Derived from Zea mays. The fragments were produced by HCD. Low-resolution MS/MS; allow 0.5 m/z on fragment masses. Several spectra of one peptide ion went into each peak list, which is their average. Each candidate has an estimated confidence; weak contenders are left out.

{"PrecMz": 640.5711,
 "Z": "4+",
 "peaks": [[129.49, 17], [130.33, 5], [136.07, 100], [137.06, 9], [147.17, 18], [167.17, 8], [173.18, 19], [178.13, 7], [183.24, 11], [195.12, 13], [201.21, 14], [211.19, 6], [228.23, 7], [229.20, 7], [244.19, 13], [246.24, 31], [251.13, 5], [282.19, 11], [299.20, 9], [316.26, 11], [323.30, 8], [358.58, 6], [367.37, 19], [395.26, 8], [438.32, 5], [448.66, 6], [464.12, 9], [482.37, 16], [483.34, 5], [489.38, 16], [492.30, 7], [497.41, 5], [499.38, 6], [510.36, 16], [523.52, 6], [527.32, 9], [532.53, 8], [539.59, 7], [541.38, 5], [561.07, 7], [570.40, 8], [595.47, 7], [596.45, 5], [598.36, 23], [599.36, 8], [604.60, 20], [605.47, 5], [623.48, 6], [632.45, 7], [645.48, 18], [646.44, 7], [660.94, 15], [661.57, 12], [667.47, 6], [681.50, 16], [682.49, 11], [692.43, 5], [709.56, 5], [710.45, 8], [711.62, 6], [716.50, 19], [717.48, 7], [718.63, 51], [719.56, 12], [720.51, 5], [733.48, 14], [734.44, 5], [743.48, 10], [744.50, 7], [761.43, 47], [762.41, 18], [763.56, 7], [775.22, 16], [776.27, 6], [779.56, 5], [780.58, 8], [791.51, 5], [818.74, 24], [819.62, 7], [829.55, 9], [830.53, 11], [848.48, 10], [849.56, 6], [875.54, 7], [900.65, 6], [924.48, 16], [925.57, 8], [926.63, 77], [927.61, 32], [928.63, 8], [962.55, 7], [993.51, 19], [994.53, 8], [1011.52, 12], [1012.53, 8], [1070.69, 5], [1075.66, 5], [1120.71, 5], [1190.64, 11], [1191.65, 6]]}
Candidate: GFGHGAAYYSLDLSGHPLAGVGADVK [firm, 99%]
Mods: none
Molecular formula: C116H171N31O35
Theoretical neutral mass: 2558.2554 Da
Bond coverage: 16 of 25
Order not shown by the fragments: G1-A6, G15-H16, G20-V21, G22-D24
Fragment annotation:
147.17 → y1 +K
246.24 → y2 +V
489.38 → y5 +GAD
645.48 → y7 +GV
323.30 → y7++
716.50 → y8 +A
829.55 → y9 +L
926.63 → y10 +P
464.12 → y10++
1120.71 → y12 +GH
604.60 → y13++ +S
660.94 → y14++ +L
718.63 → y15++ +D
775.22 → y16++ +L
818.74 → y17++ +S
527.32 → b6
598.36 → b7 +A
761.43 → b8 +Y
924.48 → b9 +Y
1011.52 → b10 +S
228.23 → y2-H2O
244.19 → b3-H2O
438.32 → b5-H2O
743.48 → b8-H2O
993.51 → b10-H2O
136.07 → immonium Y
599.36 → b7 13C
646.44 → y7 13C
717.48 → y8 13C
762.41 → b8 13C
925.57 → b9 13C
927.61 → y10 13C
994.53 → b10-H2O 13C
1012.53 → b10 13C